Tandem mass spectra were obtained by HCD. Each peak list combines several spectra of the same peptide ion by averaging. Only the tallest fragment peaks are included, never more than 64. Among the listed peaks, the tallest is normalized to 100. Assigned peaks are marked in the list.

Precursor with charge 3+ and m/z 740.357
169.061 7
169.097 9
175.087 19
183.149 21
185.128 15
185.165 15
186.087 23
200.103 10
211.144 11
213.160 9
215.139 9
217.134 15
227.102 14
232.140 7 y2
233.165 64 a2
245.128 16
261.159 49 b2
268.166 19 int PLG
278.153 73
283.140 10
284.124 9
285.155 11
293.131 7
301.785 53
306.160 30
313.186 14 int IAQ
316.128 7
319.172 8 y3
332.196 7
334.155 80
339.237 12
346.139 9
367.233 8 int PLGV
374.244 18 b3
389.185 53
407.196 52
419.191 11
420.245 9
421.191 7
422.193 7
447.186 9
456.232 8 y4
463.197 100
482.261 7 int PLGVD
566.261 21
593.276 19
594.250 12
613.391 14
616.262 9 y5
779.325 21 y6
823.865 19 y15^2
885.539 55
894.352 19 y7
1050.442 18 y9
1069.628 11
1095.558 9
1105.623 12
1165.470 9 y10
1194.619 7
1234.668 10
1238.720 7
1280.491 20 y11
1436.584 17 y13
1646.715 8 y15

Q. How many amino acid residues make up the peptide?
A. Length: 20 residues.

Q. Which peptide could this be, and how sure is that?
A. FIIAQPLGVDDGVDYC[Carbamidomethyl]HSGR (0.99)

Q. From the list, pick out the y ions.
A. y2, y3, y4, y5, y6, y7, y9, y10, y11, y13 and y15.